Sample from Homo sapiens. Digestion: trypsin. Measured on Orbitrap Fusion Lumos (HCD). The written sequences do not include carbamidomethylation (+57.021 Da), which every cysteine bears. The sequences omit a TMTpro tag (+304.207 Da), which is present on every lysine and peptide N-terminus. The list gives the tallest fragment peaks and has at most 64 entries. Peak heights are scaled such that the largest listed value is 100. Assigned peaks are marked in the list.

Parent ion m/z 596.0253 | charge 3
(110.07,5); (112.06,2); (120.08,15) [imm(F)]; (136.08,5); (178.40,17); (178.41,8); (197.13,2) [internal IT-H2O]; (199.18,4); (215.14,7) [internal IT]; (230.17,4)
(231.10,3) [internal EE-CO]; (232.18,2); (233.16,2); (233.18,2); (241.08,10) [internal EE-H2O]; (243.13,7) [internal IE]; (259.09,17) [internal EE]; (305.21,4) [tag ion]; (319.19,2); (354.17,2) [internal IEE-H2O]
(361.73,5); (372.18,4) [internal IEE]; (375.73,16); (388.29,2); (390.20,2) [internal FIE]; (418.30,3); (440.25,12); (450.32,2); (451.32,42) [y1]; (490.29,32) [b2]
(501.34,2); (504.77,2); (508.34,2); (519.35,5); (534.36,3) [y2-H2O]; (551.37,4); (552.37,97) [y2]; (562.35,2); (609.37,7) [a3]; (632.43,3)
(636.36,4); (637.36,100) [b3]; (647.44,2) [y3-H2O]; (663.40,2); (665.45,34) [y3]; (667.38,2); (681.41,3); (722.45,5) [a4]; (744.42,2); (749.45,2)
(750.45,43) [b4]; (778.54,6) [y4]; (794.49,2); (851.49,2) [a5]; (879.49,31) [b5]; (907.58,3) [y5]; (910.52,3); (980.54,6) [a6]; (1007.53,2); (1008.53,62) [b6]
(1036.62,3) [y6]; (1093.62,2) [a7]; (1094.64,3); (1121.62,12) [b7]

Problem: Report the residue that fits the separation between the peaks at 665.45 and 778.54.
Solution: The two peaks differ by 113.09; this matches leucine or isoleucine (L/I), residue mass 113.08.

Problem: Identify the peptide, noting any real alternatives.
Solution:
1) GQFIEELITK (99%)

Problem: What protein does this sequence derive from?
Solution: Activating signal cointegrator 1 (TRIP4, Q15650), residues 61 to 70.

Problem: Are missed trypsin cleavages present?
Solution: Missed cleavages: none.

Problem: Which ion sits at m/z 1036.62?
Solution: m/z 1036.62 represents y6, namely the last 6 residues (EELITK), charge 1+.

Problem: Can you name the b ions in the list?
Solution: b2, b3, b4, b5, b6 and b7.